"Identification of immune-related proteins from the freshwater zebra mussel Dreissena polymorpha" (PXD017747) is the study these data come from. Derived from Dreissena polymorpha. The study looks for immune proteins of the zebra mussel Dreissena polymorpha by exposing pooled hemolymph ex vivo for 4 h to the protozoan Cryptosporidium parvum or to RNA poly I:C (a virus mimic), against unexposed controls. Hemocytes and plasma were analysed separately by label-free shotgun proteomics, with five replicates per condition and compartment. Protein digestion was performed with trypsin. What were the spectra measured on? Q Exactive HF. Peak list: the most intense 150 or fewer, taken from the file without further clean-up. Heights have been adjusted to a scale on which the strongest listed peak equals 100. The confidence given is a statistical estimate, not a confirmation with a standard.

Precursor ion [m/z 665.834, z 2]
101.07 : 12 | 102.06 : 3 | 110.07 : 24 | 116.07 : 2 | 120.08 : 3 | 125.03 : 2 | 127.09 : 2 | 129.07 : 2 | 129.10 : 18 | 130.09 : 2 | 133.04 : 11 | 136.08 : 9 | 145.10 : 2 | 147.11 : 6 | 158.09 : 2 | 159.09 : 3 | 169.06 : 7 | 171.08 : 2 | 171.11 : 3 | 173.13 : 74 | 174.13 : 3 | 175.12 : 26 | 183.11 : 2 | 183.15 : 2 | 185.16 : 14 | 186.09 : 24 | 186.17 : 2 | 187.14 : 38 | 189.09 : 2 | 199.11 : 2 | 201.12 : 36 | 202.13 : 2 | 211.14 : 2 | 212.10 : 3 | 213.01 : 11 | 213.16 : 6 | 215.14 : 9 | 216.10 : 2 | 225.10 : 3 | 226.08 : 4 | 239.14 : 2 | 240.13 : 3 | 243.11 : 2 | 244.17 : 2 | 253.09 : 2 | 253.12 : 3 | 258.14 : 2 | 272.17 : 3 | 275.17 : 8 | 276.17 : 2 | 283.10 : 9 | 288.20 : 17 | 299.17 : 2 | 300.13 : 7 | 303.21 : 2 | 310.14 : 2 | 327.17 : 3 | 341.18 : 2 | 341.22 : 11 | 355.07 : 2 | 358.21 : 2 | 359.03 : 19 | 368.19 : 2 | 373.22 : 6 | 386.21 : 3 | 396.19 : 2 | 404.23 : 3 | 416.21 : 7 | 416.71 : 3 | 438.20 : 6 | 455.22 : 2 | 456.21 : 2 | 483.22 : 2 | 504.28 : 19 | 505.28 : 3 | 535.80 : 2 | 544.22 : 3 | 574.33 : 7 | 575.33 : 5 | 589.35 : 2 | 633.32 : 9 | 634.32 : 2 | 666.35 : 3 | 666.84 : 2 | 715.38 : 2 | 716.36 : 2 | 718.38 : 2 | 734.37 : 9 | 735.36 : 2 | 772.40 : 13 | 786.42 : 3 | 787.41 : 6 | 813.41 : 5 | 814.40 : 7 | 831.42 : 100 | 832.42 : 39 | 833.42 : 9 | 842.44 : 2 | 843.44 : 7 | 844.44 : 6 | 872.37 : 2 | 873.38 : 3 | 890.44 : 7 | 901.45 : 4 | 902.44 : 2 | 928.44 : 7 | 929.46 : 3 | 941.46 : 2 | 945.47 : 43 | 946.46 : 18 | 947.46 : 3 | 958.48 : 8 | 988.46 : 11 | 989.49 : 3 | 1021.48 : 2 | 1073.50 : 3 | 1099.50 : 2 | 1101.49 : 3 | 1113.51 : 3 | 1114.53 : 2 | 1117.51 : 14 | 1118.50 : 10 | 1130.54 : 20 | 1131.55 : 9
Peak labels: 175.12: y1 +R; 288.20: y2 +I; 504.28: y4 +SE; 633.32: y5 +E; 734.37: y6 +T; 831.42: y7 +P; 416.21: y7^2+; 945.47: y8 +N; 1130.54: y10 +GQ; 201.12: b2 +SL; 258.14: b3 +G; 386.21: b4 +Q; 158.09: y1-17; 716.36: y6-18; 813.41: y7-18; 814.40: y7-17; 928.44: y8-17; 1113.51: y10-17; 183.11: b2-18; 240.13: b3-18; 368.19: b4-18; 483.22: b5-17; 173.13: a2; 358.21: a4; 171.11: LG internal; 186.09: GQ internal; 199.11: PT internal; 212.10: NP internal; 243.11: QN internal; 299.17: LGQ internal; 300.13: GQN internal; 101.07: immonium Q; 102.06: immonium E; 174.13: a2 isotope; 202.13: b2 isotope; 416.71: y7^2+ isotope; 505.28: y4 isotope; 634.32: y5 isotope; 832.42: y7 isotope; 833.42: y7 2nd isotope; 946.46: y8 isotope; 1131.55: y10 isotope
Putative IDs:
- SLGQNPTESEIR, 0.99
Matched intensity: 56%; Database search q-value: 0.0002; Source protein: EF-hand domain-containing protein (DPMN_078217, A0A9D4BQB1); Species: Dreissena polymorpha; Order taken from the database: S1-L2, S9-E10